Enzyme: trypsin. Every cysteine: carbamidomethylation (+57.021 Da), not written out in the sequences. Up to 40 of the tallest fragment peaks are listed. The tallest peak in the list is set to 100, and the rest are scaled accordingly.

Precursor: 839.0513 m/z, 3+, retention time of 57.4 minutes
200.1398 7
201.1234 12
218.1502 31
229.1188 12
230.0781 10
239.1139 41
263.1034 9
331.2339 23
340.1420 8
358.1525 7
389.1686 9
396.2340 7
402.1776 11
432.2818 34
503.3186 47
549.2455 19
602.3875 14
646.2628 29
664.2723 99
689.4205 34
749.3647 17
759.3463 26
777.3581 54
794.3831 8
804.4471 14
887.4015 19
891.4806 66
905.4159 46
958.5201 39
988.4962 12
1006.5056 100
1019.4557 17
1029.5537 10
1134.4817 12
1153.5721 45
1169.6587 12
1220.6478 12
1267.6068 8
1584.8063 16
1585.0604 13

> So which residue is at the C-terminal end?
Lysine, symbol K.

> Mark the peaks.
y2 +AK	218.1502
y3 +L	331.2339
y4 +T	432.2818
y5 +A	503.3186
y6 +V	602.3875
y7 +S	689.4205
y8 +D	804.4471
y9 +S	891.4806
y10 +D	1006.5056
y11 +F	1153.5721
y12 +N	1267.6068
b2 +HT	239.1139
b3 +Y	402.1776
b4 +F	549.2455
b5 +D	664.2723
b6 +L	777.3581
b7 +Q	905.4159
b8 +N	1019.4557
b9 +D	1134.4817
y2-H2O	200.1398
y2-NH3	201.1234
y10-H2O	988.4962
b5-H2O	646.2628
b6-H2O	759.3463
b7-H2O	887.4015
a6	749.3647
DL internal	229.1188
ND internal	230.0781
FD internal	263.1034
SDSV internal	389.1686

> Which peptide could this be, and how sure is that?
{"HTYFDLQNDNNFDSDSVATLAK": "99%"}

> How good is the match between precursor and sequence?
Calc. m/z 839.0506, error +0.9 ppm.